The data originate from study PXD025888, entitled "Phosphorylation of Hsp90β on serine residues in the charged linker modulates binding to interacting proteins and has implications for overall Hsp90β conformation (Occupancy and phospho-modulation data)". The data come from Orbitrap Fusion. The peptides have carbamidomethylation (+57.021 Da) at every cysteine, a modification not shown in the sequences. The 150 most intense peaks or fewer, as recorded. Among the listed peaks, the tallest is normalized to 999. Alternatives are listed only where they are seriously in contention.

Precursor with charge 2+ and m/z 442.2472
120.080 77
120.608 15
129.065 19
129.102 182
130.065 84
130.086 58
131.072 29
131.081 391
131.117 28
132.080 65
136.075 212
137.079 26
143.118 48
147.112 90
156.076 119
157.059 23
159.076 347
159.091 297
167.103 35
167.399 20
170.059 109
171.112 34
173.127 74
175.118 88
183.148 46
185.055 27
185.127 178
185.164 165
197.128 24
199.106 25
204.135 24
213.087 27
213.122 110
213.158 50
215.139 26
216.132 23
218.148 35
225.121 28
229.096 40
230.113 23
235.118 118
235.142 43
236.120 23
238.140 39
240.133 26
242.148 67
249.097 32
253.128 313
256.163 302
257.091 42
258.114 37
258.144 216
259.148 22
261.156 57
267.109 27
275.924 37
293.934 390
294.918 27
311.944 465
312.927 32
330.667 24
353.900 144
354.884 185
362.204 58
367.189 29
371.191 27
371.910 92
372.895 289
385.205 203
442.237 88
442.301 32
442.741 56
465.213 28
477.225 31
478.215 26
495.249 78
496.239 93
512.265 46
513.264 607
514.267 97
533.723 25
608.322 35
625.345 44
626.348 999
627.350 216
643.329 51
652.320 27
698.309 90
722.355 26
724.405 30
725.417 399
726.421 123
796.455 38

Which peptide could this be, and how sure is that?
SAVLQEAR[Label:13C(6)15N(4)]
ID confidence: near certain, 99%

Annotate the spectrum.
y5 626.348
y4 513.264
y6 725.417
a2 131.081
b2 159.076
y2 256.163
y5 isotope 627.350
b3 258.144
y3 385.205
y1 185.127
int(VL-CO) 185.164
y6 isotope 726.421
y4 isotope 514.267
y4-NH3 496.239
y4-H2O 495.249
int(LQ) 242.148
int(VL) 213.158
int(AV-CO) 143.118
y7 796.455
int(AV) 171.112
y3-H2O 367.189
int(LQE) 371.191
b3-H2O 240.133
b3 isotope 259.148

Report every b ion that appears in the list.
b2 and b3.